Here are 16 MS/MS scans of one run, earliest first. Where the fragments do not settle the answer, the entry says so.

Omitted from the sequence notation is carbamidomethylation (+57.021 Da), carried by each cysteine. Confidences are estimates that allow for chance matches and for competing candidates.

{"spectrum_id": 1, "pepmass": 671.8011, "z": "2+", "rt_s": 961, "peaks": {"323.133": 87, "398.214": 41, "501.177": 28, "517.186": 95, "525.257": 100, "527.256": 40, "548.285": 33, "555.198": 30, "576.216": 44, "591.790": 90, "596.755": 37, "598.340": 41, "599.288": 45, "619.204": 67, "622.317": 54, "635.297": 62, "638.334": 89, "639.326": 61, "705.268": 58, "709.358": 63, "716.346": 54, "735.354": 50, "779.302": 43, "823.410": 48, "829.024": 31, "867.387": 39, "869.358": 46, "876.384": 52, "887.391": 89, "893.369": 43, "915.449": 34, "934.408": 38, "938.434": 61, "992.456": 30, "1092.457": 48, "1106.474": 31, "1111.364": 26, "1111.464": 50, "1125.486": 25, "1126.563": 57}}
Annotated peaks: no assignments
Likeliest peptide: not identified

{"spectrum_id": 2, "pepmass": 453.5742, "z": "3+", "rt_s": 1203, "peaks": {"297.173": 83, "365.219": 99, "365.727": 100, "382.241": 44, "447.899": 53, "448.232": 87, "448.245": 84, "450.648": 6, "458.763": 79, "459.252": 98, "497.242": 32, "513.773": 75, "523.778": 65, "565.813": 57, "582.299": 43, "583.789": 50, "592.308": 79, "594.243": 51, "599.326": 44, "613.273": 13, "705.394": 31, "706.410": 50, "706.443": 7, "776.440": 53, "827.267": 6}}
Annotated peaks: no assignments
Likeliest peptide: unidentified

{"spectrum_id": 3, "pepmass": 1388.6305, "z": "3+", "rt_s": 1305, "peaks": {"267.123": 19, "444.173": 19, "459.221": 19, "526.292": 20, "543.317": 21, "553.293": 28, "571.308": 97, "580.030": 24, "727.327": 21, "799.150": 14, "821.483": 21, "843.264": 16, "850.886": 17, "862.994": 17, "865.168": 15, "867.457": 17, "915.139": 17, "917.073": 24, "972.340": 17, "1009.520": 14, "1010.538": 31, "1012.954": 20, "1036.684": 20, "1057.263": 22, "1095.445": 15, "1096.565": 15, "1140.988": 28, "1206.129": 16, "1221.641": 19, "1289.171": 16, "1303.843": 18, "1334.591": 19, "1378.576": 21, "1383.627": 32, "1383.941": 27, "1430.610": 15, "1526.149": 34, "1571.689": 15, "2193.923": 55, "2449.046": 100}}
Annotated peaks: no assignments
Likeliest peptide: no reliable match

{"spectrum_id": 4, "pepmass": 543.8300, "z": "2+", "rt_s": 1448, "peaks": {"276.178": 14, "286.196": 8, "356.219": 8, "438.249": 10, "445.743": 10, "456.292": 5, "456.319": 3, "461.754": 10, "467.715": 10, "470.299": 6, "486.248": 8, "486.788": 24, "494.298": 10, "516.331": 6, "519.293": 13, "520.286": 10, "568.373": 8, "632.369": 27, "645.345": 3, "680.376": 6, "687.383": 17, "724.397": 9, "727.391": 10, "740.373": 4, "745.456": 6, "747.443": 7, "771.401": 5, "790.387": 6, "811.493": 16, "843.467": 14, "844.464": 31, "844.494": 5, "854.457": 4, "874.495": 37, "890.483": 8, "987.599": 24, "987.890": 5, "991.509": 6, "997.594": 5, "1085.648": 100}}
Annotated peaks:
- internal LEI, 356.22
- internal IIKD, 470.30
- y8++, 494.30
- y4, 519.29
- b5, 568.37
- y5, 632.37
- y6, 745.46
- b7, 811.49
- y7, 874.50
- y8, 987.60
Likeliest peptide: VLEIIKDTR [0.95]

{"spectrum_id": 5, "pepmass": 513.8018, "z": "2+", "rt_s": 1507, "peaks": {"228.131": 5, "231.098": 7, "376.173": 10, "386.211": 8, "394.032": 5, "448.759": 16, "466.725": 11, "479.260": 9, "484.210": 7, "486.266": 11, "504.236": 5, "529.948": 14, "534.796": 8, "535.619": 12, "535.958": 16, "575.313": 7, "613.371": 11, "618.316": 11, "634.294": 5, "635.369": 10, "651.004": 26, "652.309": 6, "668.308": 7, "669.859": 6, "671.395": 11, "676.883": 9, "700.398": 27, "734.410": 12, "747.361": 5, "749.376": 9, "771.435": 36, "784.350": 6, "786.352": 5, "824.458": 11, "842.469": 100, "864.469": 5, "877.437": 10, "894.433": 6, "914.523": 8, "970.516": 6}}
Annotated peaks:
- y3-NH3, 386.21
- y5, 613.37
- y6, 700.40
- y7, 771.44
- y8-H2O, 824.46
- y8, 842.47
Likeliest peptide: IAAASPLEVR [0.90]

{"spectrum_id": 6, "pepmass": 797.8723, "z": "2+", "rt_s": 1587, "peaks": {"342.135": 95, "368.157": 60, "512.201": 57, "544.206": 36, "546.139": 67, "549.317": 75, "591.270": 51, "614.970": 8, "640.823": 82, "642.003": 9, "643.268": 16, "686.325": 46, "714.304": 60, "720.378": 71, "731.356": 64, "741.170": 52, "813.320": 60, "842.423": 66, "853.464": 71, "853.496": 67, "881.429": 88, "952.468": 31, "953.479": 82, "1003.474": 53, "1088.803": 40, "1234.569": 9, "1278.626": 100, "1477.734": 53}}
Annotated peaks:
- b5, 544.21
- b6, 643.27
- b7, 714.30
- y8, 881.43
- y9, 952.47
Likeliest peptide: MADPEVAASATEFQK [0.60]

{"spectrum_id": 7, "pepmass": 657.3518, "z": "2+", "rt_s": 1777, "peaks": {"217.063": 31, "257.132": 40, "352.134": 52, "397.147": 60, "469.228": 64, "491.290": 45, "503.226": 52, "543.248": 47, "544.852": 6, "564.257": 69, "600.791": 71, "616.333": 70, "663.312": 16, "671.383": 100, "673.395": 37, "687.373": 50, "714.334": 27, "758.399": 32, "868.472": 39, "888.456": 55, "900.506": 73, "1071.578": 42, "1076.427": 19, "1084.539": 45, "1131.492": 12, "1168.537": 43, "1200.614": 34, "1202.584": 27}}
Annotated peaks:
- y6, 616.33
- y7, 687.37
- y8, 758.40
- b9, 868.47
- y12, 1200.61
Likeliest peptide: IAEELAALGPSDK [0.85]

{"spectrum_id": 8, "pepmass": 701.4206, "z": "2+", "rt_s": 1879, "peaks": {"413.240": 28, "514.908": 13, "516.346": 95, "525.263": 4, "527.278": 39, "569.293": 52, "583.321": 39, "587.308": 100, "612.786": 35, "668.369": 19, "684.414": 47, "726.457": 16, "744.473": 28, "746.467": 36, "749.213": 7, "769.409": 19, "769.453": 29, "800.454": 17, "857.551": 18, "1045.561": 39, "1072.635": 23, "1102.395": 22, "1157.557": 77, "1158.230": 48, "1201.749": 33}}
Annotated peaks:
- y4, 516.35
- b6-H2O, 527.28
- y6-H2O, 726.46
- y6, 744.47
- b8-H2O, 769.41
- y7, 857.55
Likeliest peptide: SIVGTSLEVIQKK [0.75]

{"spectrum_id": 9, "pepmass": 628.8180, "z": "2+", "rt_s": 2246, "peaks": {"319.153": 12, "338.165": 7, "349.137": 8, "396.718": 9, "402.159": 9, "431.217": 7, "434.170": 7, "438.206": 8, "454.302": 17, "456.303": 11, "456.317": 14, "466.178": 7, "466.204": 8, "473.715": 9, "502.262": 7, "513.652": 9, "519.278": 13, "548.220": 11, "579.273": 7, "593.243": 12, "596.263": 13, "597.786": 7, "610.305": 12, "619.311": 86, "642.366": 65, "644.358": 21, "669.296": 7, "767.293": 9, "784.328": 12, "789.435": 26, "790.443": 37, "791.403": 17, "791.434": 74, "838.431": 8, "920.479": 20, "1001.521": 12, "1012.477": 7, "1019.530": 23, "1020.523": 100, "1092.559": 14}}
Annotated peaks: no assignments
Likeliest peptide: unknown

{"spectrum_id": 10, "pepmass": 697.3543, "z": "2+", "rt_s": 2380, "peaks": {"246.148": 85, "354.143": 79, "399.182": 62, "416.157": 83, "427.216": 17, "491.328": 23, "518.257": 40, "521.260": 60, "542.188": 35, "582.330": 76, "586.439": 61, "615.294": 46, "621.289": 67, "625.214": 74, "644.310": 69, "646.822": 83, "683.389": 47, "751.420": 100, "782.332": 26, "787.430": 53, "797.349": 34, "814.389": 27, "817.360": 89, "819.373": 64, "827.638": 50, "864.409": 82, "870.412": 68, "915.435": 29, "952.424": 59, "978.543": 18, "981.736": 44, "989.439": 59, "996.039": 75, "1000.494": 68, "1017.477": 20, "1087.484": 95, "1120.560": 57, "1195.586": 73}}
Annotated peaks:
- b4, 416.16
- y12++, 646.82
- y7, 751.42
- y9, 978.54
- b10, 1017.48
- y11, 1195.59
Likeliest peptide: TPGCNLAGFVMVK [0.85]

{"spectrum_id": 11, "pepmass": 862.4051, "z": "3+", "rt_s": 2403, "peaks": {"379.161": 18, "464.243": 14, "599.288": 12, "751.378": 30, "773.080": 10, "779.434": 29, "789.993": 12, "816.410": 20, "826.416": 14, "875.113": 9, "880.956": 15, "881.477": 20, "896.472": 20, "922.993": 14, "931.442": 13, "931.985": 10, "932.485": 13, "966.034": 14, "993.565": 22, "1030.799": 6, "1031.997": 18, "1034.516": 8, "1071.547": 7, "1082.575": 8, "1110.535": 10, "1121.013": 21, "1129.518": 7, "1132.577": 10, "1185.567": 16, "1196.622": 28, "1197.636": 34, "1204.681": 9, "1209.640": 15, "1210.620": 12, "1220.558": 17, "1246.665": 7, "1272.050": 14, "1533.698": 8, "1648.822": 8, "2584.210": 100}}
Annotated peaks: no assignments
Likeliest peptide: not identified

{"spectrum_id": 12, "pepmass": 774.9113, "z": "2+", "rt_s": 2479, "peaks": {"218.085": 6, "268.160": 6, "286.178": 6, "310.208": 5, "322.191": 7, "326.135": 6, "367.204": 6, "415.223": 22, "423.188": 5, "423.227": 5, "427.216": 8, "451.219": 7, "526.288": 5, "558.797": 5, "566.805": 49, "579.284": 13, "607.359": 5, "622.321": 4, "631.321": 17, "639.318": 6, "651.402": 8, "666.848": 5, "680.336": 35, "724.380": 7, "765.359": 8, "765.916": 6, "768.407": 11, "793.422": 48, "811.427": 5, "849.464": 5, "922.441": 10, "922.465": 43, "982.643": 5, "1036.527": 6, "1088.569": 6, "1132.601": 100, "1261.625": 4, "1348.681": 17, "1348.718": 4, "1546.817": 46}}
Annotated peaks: no assignments
Likeliest peptide: no reliable match
A peptide near this m/z would explain some peaks: VVSEPLELTQEFR [z=2] - b3 286.18, y5 680.34, y6 793.42, y7 922.47, y9 1132.60, y11 1348.68

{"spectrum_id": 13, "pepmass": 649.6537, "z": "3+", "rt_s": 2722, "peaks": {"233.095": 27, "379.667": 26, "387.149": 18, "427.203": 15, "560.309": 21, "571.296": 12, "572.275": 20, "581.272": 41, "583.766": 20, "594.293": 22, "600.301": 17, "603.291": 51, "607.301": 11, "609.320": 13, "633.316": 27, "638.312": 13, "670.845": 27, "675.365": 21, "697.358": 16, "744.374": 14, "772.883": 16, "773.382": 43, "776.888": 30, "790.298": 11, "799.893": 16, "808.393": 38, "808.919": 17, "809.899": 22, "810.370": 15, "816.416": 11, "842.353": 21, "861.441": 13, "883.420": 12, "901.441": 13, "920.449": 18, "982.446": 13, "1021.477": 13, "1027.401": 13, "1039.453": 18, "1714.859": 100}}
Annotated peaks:
- b2, 233.10
- internal ADAE, 387.15
- y5, 609.32
- y11-H2O++, 670.85
- y13++, 772.88
- y14-NH3++, 799.89
- y14++, 808.39
- y7-H2O, 883.42
- y7, 901.44
- y15, 1714.86
Likeliest peptide: TMVADAEKSLEYFSEVK [0.90]

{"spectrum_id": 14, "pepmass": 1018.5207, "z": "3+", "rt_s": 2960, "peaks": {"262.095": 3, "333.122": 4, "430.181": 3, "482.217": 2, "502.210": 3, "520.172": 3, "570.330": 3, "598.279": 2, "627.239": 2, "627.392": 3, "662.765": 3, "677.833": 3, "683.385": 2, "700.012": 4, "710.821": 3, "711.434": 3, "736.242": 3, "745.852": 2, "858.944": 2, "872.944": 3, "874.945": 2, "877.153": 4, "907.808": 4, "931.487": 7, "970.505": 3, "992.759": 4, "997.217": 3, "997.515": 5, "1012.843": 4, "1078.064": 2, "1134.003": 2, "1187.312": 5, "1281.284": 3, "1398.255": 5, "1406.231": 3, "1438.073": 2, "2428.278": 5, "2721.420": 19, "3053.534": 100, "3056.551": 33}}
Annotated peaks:
- b3, 333.12
- b15++, 872.94
- y25+++, 907.81
- y26+++, 931.49
- precursor-NH3+++, 1012.84
- y25, 2721.42
- precursor, 3053.53
Likeliest peptide: M(+15.99)NAPPVYLNPFTNRIPGSILGPEDAKPE [0.60]

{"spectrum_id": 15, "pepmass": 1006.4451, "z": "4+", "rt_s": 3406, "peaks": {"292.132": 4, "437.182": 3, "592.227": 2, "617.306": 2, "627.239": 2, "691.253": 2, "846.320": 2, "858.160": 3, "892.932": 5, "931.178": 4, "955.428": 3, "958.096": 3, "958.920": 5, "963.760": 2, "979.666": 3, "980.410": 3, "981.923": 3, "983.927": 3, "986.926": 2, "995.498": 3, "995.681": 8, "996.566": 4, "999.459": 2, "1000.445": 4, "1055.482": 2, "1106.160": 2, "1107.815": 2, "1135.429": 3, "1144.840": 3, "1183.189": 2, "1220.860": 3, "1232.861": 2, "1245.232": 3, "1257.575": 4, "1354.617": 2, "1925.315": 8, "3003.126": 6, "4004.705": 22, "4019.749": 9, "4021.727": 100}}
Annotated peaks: no assignments
Likeliest peptide: none found

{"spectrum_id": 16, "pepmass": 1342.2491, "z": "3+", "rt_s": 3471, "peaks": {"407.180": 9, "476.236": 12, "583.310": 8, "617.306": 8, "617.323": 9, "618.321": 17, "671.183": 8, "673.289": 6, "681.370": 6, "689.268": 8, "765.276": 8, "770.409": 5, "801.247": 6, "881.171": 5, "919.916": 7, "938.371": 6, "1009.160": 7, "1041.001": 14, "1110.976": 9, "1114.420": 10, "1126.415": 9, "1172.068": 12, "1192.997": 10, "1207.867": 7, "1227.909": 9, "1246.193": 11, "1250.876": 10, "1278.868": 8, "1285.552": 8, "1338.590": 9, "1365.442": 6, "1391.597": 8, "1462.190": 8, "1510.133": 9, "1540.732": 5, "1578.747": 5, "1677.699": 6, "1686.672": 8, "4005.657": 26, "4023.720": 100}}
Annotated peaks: no assignments
Likeliest peptide: not identified

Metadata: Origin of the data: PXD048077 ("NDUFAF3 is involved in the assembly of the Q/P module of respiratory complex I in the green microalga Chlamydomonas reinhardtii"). The analysed material came from Chlamydomonas reinhardtii. The study asks how mitochondrial complex I, including the ferredoxin bridge and carbonic anhydrase domain, is assembled in Chlamydomonas reinhardtii, focusing on the assembly factor NDUFAF3. Mitochondria from a strain with C-terminally 3xFLAG-tagged NDUFAF3 were used for anti-FLAG immunoprecipitations, compared with wild-type mitochondria. Protein G immunoprecipitations with or without TYKY antibodies were also run, and interacting proteins were identified by mass spectrometry. Recorded for this sample: material: purified mitochondria; extract: immunoprecipitation eluate. Peptides were generated by digestion with trypsin. Instrument | Q Exactive.